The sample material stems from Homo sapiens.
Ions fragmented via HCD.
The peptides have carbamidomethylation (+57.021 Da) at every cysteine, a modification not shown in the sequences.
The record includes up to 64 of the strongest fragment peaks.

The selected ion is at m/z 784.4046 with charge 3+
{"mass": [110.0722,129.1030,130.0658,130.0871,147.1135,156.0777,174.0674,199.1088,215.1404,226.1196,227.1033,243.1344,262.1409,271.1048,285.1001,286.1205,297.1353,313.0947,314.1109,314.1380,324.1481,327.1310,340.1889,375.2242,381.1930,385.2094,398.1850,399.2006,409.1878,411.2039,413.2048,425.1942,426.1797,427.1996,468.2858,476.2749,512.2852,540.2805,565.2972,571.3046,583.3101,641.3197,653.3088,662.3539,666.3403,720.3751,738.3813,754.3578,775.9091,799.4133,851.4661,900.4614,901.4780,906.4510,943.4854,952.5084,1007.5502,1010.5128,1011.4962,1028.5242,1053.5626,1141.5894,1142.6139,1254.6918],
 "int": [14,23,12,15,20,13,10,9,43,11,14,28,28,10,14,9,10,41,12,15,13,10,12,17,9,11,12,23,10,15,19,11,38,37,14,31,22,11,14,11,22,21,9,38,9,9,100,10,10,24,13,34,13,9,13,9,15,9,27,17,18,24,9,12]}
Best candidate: LEGSAPTDVLDSLTTIPELKDH (fairly high)
Molecular formula: C102H167N25O38
Monoisotopic mass: 2350.1904 Da
Error: +0.7 ppm
Bonds covered: 9 of 21
Observed mass: 2350.192 Da
Order not fixed by the main ion series: L1-E2, G3-L13, P17-E18
What each peak is: 156.0777 is y1, 271.1048 is y2, 399.2006 is y3, 512.2852 is y4, 738.3813 is y6, 851.4661 is y7, 952.5084 is y8, 1053.5626 is y9, 243.1344 is b2, 381.1930 is y3-18, 720.3751 is y6-18, 215.1404 is a2, 314.1380 is PTD internal, 340.1889 is IPE internal, 413.2048 is PTDV internal, 468.2858 is PELK internal, 583.3101 is PELKD internal, 641.3197 is PTDVLD internal, 110.0722 is imm(H)